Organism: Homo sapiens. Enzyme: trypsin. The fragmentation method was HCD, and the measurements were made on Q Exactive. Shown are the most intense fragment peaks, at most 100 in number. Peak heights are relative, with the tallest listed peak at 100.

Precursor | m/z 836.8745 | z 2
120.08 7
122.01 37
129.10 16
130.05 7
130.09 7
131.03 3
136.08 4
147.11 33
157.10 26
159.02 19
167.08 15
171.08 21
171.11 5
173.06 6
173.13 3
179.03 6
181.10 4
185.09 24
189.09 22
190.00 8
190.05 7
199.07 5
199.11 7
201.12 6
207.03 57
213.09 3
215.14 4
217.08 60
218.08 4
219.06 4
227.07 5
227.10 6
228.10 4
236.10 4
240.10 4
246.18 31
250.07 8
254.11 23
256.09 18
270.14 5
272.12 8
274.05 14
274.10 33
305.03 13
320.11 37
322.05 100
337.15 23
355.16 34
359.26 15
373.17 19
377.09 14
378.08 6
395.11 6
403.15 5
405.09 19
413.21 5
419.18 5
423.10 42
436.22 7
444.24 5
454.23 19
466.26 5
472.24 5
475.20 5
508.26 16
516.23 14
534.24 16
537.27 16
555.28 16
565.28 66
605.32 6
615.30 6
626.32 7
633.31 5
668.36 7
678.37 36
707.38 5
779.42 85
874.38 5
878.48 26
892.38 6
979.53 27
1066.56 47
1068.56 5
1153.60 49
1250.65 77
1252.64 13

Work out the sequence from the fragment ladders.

Neutral mass 1671.734 Da (precursor m/z 836.8745, 2+).

y series, reading in from the C-terminus, initial value water plus a proton (19.018):
y1 147.11: +128.09 = K
y2 246.18: +99.07 = V
y3 359.26: +113.08 = L/I
y4 508.26: +149.00 = C(+45.99)
y5 565.28: +57.02 = G
y6 678.37: +113.09 = L/I
y7 779.42: +101.05 = T
y8 878.48: +99.06 = V
y9 979.53: +101.05 = T
y10 1066.56: +87.03 = S
y11 1153.60: +87.04 = S
y12 1250.65: +97.05 = P
Intact peptide (MH+) less the final y ion: 422.09 = an unread stretch

Start at 1.007 (a proton) and follow the b series from the N-terminus:
b2 207.03: +206.02 = a gap that could be C(+45.99) + G
b3 322.05: +115.02 = D
b4 423.10: +101.05 = T

So far the sequence reads <206.02>DTPSSTVTLGC(mmts)LVK, with masses in place of the unread parts. Mass does not tell L from I, so L stands for either.

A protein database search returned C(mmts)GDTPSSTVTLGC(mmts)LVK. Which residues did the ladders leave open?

C(mmts)G accounts for the 206.02 gap (calc. 206.018).
Whole peptide: calculated 1671.734 Da, measured 1671.734.

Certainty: 0.99
Fragment matches:
- a1, 122.01
- y1-H2O, 129.10
- y1-NH3, 130.09
- y1, 147.11
- int. PS-CO, 157.10
- int. PS-H2O, 167.08
- int. ST-H2O, 171.08
- int. LG, 171.11
- int. GD, 173.06
- int. TV-CO, 173.13
- a2, 179.03
- int. TP-H2O, 181.10
- int. PS, 185.09
- int. ST, 189.09
- int. DT-H2O, 199.07
- int. TP, 199.11
- int. TV, 201.12
- b2, 207.03
- int. TL, 215.14
- int. DT, 217.08
- y2, 246.18
- int. PSS-H2O, 254.11
- int. GDT-H2O, 256.09
- int. PSS, 272.12
- int. GDT, 274.10
- int. LGC(mmts), 320.11
- b3, 322.05
- y3, 359.26
- int. TPSS, 373.17
- a4, 395.11
- b4-H2O, 405.09
- int. GC(mmts)LV, 419.18
- b4, 423.10
- y4, 508.26
- y5, 565.28
- y6, 678.37
- y7, 779.42
- y8, 878.48
- y9, 979.53
- y10, 1066.56
- y11, 1153.60
- y12, 1250.65